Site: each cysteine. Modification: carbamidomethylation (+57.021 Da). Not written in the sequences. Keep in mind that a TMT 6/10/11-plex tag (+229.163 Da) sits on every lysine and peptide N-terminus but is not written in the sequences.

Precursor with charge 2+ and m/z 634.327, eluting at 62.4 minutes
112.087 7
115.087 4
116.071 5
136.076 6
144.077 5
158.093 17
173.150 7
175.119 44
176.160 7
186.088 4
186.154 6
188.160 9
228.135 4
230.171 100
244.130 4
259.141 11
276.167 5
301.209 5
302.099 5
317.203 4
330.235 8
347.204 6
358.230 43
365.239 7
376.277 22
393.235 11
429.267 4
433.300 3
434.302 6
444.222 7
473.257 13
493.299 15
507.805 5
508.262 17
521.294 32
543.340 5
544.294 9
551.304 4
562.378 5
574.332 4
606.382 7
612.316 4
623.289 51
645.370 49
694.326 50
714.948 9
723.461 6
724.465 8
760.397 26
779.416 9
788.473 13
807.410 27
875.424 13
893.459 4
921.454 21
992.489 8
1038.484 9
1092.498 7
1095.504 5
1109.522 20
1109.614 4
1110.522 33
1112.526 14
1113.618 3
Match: YDDALNATR (99%)
Elemental formula: C51[13C]4H87N14[15N]O19; Cleavages seen: 8 of 8; Protein: Heat shock protein 60, mitochondrial (HSP60, P19882); Residues: 418-426; Species: Saccharomyces cerevisiae; Precursor neutral mass: 1266.639 Da
Fragment assignments: Imm-R-NH3 112.09, Imm-Y 136.08, y1-NH3 158.09, y1 175.12, int NA 186.09, int LN 228.14, tag ion 230.17, y2-NH3 259.14, y2 276.17, int DDA 302.10, y3 347.20, a1 365.24, b1 393.24, y4-NH3 444.22, b2 508.26, y5 574.33, b3 623.29, y6 645.37, b4 694.33, y7 760.40, a5 779.42, b5 807.41, y8 875.42, a6 893.46, b6 921.45, b7 992.49

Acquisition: In terms of species, the sample is from Saccharomyces cerevisiae. Sample details: strain: BY4743 (diploid); material: isolated nuclei. Digestion: trypsin. Spectra from Q Exactive.